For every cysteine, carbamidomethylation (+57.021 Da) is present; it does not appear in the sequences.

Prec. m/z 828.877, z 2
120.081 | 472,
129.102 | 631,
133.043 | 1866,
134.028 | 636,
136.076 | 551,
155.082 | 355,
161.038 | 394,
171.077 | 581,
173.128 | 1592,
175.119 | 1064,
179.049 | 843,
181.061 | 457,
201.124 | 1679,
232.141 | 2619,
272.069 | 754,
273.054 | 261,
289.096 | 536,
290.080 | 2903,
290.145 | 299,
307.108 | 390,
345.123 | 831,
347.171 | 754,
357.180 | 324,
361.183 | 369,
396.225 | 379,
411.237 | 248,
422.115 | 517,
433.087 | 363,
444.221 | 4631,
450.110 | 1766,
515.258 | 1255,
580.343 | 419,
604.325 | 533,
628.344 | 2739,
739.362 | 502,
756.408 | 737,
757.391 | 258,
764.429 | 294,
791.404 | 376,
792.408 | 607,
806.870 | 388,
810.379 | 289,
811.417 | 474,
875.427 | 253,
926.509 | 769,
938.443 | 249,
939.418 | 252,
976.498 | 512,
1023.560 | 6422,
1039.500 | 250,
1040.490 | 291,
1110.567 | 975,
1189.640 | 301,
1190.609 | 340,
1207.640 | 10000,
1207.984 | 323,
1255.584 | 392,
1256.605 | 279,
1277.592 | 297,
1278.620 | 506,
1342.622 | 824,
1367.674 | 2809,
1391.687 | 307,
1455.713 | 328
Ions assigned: y1 +R (175.119), y2 +G (232.141), y3 +D (347.171), y4 +P (444.221), y5 +A (515.258), y6 +L (628.344), y7 +Q (756.408), y9 +GL (926.509), y10 +P (1023.560), y12 +PS (1207.640), y12(2+) (604.325), y13 +C (1367.674), b2 +CQ[Deamidated] (290.080), b3 +C (450.110), y12-H2O (1189.640), y12-NH3 (1190.609), b2-H2O (272.069), b2-NH3 (273.054), b3-NH3 (433.087), a1 (133.043), a3 (422.115), int PG (155.082), int CPS (345.123), int PGLQ (396.225), int PGLQLA (580.343)
Suggested sequence: CQ[Deamidated]CPSPGLQLAPDGR [almost certain, 99%]
PTMs: deamidation on Q2
Calculated mass: 1655.7396 Da
Intensity explained: 70%
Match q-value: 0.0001
Protein match: Nephronectin (NPNT, Q6UXI9)
Location: 151-165
Protein's organism: Homo sapiens
Observed mass: 1655.739 Da
Stretches of unproven order: C1-Q2, P4-S5, G7-L8

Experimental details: Biological source: Homo sapiens. Sample details: material: laser-microdissected glomeruli (FFPE kidney biopsy). The protein sample was treated with trypsin for digestion.